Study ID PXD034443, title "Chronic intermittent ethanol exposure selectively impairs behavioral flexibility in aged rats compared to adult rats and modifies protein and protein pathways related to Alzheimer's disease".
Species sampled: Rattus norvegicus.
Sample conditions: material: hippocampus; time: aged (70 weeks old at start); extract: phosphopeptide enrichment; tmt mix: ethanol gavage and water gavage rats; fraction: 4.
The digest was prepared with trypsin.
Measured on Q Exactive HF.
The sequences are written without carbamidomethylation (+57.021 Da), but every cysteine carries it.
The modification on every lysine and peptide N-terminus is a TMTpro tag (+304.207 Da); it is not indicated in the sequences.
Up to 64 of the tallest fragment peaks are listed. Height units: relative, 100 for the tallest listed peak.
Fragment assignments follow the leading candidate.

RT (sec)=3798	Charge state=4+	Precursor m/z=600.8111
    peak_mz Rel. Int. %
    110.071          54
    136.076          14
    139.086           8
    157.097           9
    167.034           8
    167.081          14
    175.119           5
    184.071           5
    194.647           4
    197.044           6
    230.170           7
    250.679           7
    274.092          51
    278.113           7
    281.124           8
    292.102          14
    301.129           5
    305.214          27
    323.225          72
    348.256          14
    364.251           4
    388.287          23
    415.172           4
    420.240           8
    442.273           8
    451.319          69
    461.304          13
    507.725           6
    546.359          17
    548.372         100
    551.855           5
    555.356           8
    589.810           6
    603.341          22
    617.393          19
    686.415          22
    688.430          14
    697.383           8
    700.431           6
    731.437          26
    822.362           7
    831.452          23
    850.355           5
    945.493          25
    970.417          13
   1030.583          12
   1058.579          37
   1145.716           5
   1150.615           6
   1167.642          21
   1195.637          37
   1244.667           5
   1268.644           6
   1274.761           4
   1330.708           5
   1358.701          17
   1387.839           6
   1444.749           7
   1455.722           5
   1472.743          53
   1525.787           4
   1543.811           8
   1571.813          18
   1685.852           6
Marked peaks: 451.32 is y1 +K, 548.37 is y2 +P, 1455.72 is y9, 603.34 is b3 +PSN, 831.45 is b5 +LD, 945.49 is b6 +N, 1058.58 is b7 +L, 1195.64 is b8 +H, 1358.70 is b9 +Y, 1472.74 is b10 +N, 1571.81 is b11 +V, 1685.85 is b12 +N, 617.39 is y3-H3PO4, 731.44 is y4-H3PO4, 1244.67 is y8-H3PO4, 589.81 is b8-NH3++, 461.30 is a2, 1030.58 is a7, 1167.64 is a8, 1330.71 is a9, 1444.75 is a10, 1543.81 is a11, 278.11 is internal-YN, 301.13 is internal-HY, 415.17 is internal-HYN, 110.07 is immonium H, 136.08 is immonium Y, 305.21 is cleaved tag
Top candidate: PSNLDNLHYNVNS[Phospho]PK
Assignment confidence: 0.99
Modifications: phosphorylation on S13
Theoretical neutral mass: 2399.2132 Da
Share of listed intensity explained: 61%
Bonds covered: 11 of 14
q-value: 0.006
Residues whose order the peaks leave open: P1-N3, L4-D5